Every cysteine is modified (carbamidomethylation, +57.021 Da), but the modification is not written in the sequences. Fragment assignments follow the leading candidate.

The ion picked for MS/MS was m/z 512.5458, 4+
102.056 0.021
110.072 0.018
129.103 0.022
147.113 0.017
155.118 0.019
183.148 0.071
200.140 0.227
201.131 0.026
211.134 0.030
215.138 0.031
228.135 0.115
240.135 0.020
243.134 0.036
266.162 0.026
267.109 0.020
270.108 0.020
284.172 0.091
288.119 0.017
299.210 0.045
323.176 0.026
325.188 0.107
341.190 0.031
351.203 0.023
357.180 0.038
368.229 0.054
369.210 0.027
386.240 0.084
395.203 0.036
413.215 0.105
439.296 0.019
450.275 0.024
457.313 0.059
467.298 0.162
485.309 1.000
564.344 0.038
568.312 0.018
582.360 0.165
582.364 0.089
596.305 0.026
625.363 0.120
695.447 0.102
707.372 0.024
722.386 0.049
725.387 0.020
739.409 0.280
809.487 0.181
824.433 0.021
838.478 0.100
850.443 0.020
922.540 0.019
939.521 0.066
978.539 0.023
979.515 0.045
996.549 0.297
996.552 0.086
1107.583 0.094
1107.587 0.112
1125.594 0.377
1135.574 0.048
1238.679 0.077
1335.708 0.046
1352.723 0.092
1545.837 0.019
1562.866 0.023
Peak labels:
ion	m/z
b5	485.309
y10	1125.594
y9	996.549
y6	739.409
b2	200.140
b8	809.487
b6	582.360
b5-H2O	467.298
y5	625.363
IN internal	228.135
PIN internal	325.188
y3	413.215
b7	695.447
y7	838.478
y10-H2O	1107.583
y12	1352.723
y2	284.172
b4	386.240
y11	1238.679
y8	939.521
a5	457.313
b4-H2O	368.229
y6-NH3	722.386
y12-NH3	1335.708
y9-NH3	979.515
b3	299.210
NIE internal	357.180
b6-H2O	564.344
y3-H2O	395.203
IE internal	243.134
IE-CO internal	215.138
b4-NH3	369.210
y2-H2O	266.162
y14	1562.866
y9-H2O	978.539
y1-H2O	129.103
imm(E)	102.056
EH internal	267.109
EGT-H2O internal	270.108
y14-NH3	1545.837
imm(H)	110.072
EGT internal	288.119
y1	147.113
Rank 1: KAVSVPINIEGTVNLVEHK
P(correct): 99%
Runners-up: nothing close
Monoisotopic mass: 2046.1473 Da
Error: +3.3 ppm
Intensity explained: 86%
Bond coverage: 16 of 18
From protein: Vitellogenin-1 (A0A1Z5LIL2)
Location: 498-516

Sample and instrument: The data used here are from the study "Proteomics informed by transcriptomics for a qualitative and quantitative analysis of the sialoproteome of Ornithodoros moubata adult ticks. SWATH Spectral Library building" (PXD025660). This one is from Ornithodoros moubata. Experimental condition: material: saliva; time: adult, newly moulted, 4 months old; treatment: pilocarpine-stimulated salivation. Digest: trypsin. Spectrometer: TripleTOF 6600.